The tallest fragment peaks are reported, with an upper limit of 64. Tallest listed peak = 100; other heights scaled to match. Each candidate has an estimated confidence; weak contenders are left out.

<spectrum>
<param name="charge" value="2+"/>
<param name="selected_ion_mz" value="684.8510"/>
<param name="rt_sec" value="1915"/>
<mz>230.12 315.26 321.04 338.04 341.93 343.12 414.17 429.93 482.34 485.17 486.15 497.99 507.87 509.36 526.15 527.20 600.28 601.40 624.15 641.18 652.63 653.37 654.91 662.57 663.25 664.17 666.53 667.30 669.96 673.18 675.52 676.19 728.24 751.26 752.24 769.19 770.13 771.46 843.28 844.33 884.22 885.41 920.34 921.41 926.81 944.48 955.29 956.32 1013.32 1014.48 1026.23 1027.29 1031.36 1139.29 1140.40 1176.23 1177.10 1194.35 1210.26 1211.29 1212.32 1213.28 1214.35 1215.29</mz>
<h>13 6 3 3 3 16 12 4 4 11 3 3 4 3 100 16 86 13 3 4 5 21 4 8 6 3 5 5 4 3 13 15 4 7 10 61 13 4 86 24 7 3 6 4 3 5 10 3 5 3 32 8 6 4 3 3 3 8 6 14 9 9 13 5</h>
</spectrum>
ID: (tmt)-LAADQDTSYR
How sure: very high, 99%
PTMs: a TMT 6/10/11-plex tag on the N-terminus
Precursor mass error: -0.7 ppm
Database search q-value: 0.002
Peptide ends: one end was not made by the enzyme
Ion assignments: 315.26 = a1 | 338.04 = y2 | 343.12 = b1 | 414.17 = b2 | 485.17 = b3 | 486.15 = b3 isotope | 526.15 = y4 | 527.20 = y4 isotope | 600.28 = b4 | 601.40 = b4 isotope | 624.15 = y5-17 | 641.18 = y5 | 675.52 = prec-18^2+ | 728.24 = b5 | 751.26 = y6-18 | 752.24 = y6-17 | 769.19 = y6 | 770.13 = y6 isotope | 843.28 = b6 | 844.33 = b6 isotope | 884.22 = y7 | 885.41 = y7 isotope | 944.48 = b7 | 955.29 = y8 | 956.32 = y8 isotope | 1013.32 = b8-18 | 1026.23 = y9 | 1027.29 = y9 isotope | 1031.36 = b8 | 1194.35 = b9

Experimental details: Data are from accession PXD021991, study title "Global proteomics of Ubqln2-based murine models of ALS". The study covers Homo sapiens and Mus musculus. Sample conditions: material: hippocampus; tmt channels: Ubqln2 knockout and wild type littermates mixed; method: TMT10-plex SPS-MS3, Orbitrap Fusion; fraction: 10. Protease for the digest: trypsin. Spectra were acquired by CID fragmentation. Fragment masses are of low resolution, good to about 0.5 m/z.